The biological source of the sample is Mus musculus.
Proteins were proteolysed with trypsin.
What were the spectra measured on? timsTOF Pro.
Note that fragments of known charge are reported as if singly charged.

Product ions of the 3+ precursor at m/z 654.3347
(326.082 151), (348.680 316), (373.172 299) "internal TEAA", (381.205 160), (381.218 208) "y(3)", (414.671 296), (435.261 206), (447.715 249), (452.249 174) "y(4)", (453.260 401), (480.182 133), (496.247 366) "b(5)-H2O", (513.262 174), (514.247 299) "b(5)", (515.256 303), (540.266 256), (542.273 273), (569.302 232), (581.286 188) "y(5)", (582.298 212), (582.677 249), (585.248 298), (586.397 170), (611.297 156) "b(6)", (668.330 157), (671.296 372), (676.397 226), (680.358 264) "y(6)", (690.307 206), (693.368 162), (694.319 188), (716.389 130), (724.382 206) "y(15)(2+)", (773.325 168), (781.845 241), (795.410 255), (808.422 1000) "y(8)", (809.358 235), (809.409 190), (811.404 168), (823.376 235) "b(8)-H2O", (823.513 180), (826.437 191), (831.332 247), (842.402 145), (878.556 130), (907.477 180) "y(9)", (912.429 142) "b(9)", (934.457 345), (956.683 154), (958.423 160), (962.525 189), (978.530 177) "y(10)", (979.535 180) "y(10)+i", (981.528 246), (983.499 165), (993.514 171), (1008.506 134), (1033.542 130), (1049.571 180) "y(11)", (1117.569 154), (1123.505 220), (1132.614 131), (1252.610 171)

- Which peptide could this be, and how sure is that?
  PITSDPTEAAAVGAVEASFK, probability 99%

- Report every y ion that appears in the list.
  y3, y4, y5, y6, y8, y9, y10, y11 and y15.

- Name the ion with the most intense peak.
  Peak m/z 808.422 -> y(8): the last 8 residues (GAVEASFK), charge 1+.